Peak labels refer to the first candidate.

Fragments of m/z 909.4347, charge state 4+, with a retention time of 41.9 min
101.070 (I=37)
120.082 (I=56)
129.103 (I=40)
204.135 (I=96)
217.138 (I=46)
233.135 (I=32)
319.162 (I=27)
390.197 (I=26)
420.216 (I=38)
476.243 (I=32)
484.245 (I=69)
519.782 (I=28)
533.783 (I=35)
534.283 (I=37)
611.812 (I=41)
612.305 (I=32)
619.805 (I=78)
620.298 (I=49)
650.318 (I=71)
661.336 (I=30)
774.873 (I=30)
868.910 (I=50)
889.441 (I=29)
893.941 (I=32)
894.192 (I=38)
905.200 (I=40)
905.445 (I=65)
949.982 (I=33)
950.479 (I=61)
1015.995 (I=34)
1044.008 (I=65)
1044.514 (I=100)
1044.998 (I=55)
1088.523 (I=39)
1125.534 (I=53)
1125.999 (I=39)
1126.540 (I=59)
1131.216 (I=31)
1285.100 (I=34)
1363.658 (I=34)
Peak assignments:
y2+	204.135
y3+	319.162
y4+	390.197
y6+	650.318
y16++	949.982
y18++	1044.008
y19++	1125.534
y22++	1285.100
b7++	420.216
b9++	484.245
b10++	533.783
b12++	619.805
b14++	774.873
b16++	868.910
y1-H2O+	129.103
a2+	233.135
imm Q	101.070
imm F	120.082
b10++ isotope	534.283
y16++ isotope	950.479
y18++ isotope	1044.514
Proposed peptide: M(ox)IIGRDHAGVGDFYGMFEAQEIFDRIPYADGK
Confidence in the match: very likely
Mods: oxidation on M1; Monoisotopic mass: 3633.7021 Da; Mass error: +2.1 ppm; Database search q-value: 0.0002; Measured neutral mass: 3633.710 Da

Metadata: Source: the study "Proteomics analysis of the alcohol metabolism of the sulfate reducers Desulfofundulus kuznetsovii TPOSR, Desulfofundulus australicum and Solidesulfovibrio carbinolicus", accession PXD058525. Conditions of this sample: material: cells; genotype: wild type; treatment: electron donor: ethanol; dose: 20 mM; medium: sulfate basal medium with cobalt and vitamin B12; time: mid-exponential phase. Digestion of the proteins employed trypsin. Mass spectrometer Orbitrap Exploris 480, fragmentation HCD.